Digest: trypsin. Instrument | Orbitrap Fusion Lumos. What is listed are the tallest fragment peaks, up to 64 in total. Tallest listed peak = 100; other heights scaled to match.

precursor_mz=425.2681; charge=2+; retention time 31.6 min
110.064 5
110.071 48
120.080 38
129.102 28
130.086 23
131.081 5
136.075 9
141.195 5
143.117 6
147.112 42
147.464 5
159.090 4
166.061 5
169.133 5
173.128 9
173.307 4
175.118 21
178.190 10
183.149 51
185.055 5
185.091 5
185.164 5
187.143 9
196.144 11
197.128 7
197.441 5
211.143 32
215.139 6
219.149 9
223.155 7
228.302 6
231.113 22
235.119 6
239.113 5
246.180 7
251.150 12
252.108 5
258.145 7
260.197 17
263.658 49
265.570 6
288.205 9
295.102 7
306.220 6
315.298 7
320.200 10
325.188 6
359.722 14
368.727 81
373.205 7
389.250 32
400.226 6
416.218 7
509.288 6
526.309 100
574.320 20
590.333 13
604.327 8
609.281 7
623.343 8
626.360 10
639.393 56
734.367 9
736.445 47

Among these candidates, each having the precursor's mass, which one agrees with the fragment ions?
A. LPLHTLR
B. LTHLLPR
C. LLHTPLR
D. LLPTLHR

A. Matches among the b and y ions: 10 for A, 4 for B, 4 for C and 5 for D.

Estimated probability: 85%
Not ruled out: LPIHTLR (15%)
Labelled peaks (best match): 526.31 -> y4; 368.73 -> y6^2; 639.39 -> y5; 183.15 -> a2; 263.66 -> y4^2; 110.07 -> Imm-H; 736.45 -> y6; 211.14 -> b2; 389.25 -> y3; 175.12 -> y1; 359.72 -> y6-18^2; 251.15 -> int LH; 320.20 -> y5^2; 187.14 -> int TL-28; 288.21 -> y2; 223.16 -> int LH-28; 197.13 -> int TL-18; 306.22 -> b3-18; 215.14 -> int TL; 239.11 -> int HT